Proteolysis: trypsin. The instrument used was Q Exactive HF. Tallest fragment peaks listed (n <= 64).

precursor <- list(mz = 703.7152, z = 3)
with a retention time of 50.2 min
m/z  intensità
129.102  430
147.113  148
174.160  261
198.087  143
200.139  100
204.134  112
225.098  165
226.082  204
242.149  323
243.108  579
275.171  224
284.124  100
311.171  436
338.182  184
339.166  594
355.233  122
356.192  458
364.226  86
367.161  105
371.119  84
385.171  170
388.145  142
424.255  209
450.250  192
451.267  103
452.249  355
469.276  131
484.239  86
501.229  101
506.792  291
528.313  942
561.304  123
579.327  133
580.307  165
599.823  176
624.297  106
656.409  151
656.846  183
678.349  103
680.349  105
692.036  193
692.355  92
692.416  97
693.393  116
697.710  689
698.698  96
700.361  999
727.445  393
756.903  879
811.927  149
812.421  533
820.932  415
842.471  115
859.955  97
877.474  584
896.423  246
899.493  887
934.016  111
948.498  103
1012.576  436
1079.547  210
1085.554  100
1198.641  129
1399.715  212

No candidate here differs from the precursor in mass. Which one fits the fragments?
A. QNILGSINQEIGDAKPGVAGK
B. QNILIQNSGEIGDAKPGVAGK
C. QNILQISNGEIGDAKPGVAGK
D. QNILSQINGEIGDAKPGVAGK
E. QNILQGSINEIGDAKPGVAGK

Answer: C, QNILQISNGEIGDAKPGVAGK.

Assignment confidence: very strong
Annotation: y(15)^2+ (700.361) | y(6) (528.313) | y(10) (899.493) | y(16)^2+ (756.903) | parent-H2O^3+ (697.710) | b(3)-NH3 (339.166) | y(18)^2+ (877.474) | b(2) (243.108) | y(17)-NH3^2+ (812.421) | b(3) (356.192) | y(11) (1012.576) | y(1)-H2O (129.102) | y(17)^2+ (820.932) | y(8) (727.445) | b(4)-NH3 (452.249) | int. LQ (242.149) | y(11)^2+ (506.792) | y(3) (275.171) | y(15) (1399.715) | b(10)-H2O (1079.547) | b(2)-NH3 (226.082) | y(10)^2+ (450.250) | b(3)-H2O (338.182) | y(14)^2+ (656.846) | y(13)^2+ (599.823) | b(5)-NH3 (580.307) | b(2)-H2O (225.098) | y(7) (656.409) | y(17)-H2O^2+ (811.927) | y(1) (147.113) | int. SNGE (388.145) | b(5)-H2O (579.327) | b(4) (469.276) | y(13) (1198.641) | int. ILQ (355.233) | b(6)-NH3 (693.393) | y(9) (842.471) | y(2) (204.134) | y(19)^2+ (934.016) | b(4)-H2O (451.267) | int. AK (200.139) | y(8)^2+ (364.226)